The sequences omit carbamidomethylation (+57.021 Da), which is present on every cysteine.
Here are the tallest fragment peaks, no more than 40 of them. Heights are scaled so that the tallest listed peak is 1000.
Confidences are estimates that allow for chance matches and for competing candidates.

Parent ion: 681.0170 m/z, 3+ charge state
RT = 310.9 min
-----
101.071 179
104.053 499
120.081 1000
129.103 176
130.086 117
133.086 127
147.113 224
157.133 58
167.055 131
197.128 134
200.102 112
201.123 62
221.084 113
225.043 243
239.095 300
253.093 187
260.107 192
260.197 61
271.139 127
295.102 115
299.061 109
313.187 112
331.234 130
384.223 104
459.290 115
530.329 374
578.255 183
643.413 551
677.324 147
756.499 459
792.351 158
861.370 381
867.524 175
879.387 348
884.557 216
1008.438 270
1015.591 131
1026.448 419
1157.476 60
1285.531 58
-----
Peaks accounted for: y1 = 147.113, y2 = 260.197, y3 = 331.234, y4 = 459.290, y5 = 530.329, y6 = 643.413, y7 = 756.499, y8 = 884.557, y9 = 1015.591, b2 = 253.093, b5 = 578.255, b6 = 677.324, b7 = 792.351, b8 = 879.387, b9 = 1026.448, b10 = 1157.476, b11 = 1285.531, y1-H2O = 129.103, y1-NH3 = 130.086, y8-NH3 = 867.524, b8-H2O = 861.370, b9-H2O = 1008.438, internal AQ = 200.102, internal MQ = 260.107, internal AQA = 271.139, internal LAQ = 313.187, internal LAQA = 384.223, imm(Q) = 101.071, imm(M) = 104.053, imm(F) = 120.081
Proposed peptide: DHPDIVDSFMQLLAQALK
Confidence: very strong
Intensity explained: 84%
From protein: Importin-13 (IPO13, O94829)
Species: Homo sapiens
Precursor neutral mass: 2040.029 Da
Order taken from the database: D1-H2, P3-I5

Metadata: Source organism: Homo sapiens. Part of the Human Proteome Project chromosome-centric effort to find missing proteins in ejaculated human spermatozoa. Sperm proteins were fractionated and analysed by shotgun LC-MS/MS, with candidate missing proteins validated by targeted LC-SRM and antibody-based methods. Recorded for this sample: material: ejaculated spermatozoa. The protease used was trypsin. Spectra were acquired by HCD fragmentation.